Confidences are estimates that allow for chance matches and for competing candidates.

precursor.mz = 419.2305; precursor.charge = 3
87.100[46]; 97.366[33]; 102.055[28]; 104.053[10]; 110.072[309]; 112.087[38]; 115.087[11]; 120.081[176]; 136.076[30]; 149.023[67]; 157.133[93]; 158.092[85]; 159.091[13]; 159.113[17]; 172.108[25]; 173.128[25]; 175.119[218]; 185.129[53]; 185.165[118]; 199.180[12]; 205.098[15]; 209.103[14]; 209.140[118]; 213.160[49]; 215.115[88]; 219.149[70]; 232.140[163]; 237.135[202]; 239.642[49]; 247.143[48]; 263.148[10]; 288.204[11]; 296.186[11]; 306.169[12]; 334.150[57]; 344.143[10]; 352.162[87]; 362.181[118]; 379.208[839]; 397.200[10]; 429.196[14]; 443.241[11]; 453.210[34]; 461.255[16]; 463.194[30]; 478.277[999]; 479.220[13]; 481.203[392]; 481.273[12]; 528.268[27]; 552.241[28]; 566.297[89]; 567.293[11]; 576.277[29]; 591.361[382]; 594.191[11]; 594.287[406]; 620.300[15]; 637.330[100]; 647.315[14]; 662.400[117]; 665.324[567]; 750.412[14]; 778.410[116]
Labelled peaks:
478.277  y4
379.208  y3
665.324  b6
594.287  b5
481.203  b4
591.361  y5
110.072  imm. H
175.119  y1
237.135  b2
120.081  imm. F
232.140  y2
362.181  y3-NH3
185.165  IV-CO internal
209.140  a2
662.400  y6
778.410  b7
637.330  a6
157.133  LA-CO internal
566.297  a5
215.115  y2-NH3
352.162  b3
158.092  y1-NH3
219.149  VF-CO internal
334.150  b3-H2O
185.129  LA internal
239.642  y4++
213.160  IV internal
247.143  VF internal
112.087  imm. R-NH3
453.210  a4
463.194  b4-H2O
576.277  b5-H2O
102.055  imm. E
461.255  y4-NH3
205.098  FG internal
750.412  a7
429.196  DELA internal
647.315  b6-H2O
296.186  y5++
344.143  VDE internal
Match: HVDELAIVFGR
Confidence: 99%
Not ruled out: n/a
Modified residues: none; Chemical formula: C57H90N16O16; Intensity explained: 93%; Source protein: DEAD/DEAH box helicase domain protein (Pden_1743, A1B2U6); Species: Paracoccus denitrificans

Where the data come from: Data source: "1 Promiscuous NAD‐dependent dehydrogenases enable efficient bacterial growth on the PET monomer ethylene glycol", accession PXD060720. The sample was obtained from Paracoccus denitrificans SD1. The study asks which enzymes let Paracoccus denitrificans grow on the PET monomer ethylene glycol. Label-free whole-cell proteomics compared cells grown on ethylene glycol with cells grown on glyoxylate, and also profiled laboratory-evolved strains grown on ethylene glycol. Sample conditions: material: cells. The sample was digested using trypsin. The instrument was Orbitrap Exploris 480, and the fragmentation method was HCD.